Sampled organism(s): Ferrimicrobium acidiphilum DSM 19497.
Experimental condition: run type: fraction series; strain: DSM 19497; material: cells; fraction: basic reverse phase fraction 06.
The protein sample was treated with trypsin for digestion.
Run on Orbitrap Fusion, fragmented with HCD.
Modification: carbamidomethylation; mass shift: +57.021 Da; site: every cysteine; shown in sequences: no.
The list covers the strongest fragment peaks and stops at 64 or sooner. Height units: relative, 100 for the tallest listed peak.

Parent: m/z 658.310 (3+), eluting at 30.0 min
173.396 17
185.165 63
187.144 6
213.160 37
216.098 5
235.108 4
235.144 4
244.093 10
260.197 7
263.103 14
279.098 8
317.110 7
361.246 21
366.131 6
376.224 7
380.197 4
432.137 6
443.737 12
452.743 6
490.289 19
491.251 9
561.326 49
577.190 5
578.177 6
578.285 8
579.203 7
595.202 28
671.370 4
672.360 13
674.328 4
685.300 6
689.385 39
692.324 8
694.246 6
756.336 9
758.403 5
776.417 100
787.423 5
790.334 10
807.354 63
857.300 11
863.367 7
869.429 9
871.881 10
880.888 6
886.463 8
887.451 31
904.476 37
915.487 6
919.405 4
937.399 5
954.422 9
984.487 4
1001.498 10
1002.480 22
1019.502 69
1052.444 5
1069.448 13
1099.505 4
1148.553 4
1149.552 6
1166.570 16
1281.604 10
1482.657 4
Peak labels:
y2 +LK	260.197
y3 +T	361.246
y4 +E	490.289
y5 +A	561.326
y6 +Q	689.385
y7 +S	776.417
y8 +Q	904.476
y8(2+)	452.743
y9 +D	1019.502
y10 +F	1166.570
y11 +D	1281.604
y15(2+)	880.888
b2 +IV	213.160
b3 +Y	376.224
b4 +D	491.251
b5 +S	578.285
b6 +N	692.324
b7 +D	807.354
b8 +F	954.422
b9 +D	1069.448
y6-H2O	671.370
y6-NH3	672.360
y7-H2O	758.403
y7-NH3(2+)	380.197
y8-H2O	886.463
y8-NH3	887.451
y8-H2O(2+)	443.737
y9-H2O	1001.498
y9-NH3	1002.480
y10-H2O	1148.553
y10-NH3	1149.552
y15-H2O(2+)	871.881
b7-NH3	790.334
b8-NH3	937.399
a2	185.165
internal QS	216.098
internal DF-CO	235.108
internal DQ	244.093
internal DF	263.103
internal YD	279.098
internal DSN	317.110
internal YDS	366.131
internal DSND	432.137
Top candidate: IVYDSNDFDQSQAETLK (prob. 0.99)
Calculated monoisotopic mass: 1971.9062 Da; Cleavages seen: 14 of 16; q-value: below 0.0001; Source protein: Leucine-specific-binding protein (livK, A0A0D8FQH3); Species: Ferrimicrobium acidiphilum; Residues whose order the peaks leave open: I1-V2, L16-K17